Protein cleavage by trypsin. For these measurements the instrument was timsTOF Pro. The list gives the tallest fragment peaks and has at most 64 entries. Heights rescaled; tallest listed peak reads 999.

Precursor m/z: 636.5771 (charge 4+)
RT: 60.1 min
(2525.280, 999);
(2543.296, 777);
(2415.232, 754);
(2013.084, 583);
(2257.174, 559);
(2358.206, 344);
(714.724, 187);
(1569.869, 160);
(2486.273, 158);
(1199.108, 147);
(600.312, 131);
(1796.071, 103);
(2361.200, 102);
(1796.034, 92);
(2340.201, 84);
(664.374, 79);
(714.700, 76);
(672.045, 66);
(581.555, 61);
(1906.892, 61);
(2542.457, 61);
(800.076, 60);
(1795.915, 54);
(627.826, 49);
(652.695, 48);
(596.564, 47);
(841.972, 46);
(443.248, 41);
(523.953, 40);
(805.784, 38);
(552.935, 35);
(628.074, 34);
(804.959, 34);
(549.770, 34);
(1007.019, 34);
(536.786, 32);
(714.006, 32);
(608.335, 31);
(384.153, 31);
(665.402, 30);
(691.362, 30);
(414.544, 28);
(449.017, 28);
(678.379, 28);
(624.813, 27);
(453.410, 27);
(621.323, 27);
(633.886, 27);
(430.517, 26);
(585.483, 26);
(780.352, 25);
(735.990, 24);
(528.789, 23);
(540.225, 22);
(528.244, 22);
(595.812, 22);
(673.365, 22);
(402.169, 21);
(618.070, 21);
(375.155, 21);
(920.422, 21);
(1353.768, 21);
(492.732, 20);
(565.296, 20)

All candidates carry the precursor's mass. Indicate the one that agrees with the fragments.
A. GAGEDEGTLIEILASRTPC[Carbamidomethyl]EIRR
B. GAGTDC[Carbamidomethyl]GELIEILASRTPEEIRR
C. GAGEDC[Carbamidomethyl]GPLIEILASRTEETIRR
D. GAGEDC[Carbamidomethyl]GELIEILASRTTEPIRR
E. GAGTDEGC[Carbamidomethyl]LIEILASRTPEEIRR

Best fit: E
Looking at matched b and y ions, we get 3 for A, 13 for B, 3 for C, 3 for D and 15 for E.

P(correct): 0.99
Peak assignments:
- b5-H2O, 384.153
- b5, 402.169
- y11^3+, 443.248
- y13^3+, 523.953
- y8^2+, 528.789
- y16^3+, 652.695
- y11^2+, 664.374
- y18^3+, 714.724
- y14^2+, 841.972
- y21-H2O^2+, 1199.108
- y13, 1569.869
- y15, 1796.034
- y17, 2013.084
- y19, 2257.174
- y20-H2O, 2340.201
- y20, 2358.206
- y21, 2415.232
- y22, 2486.273
- p, 2543.296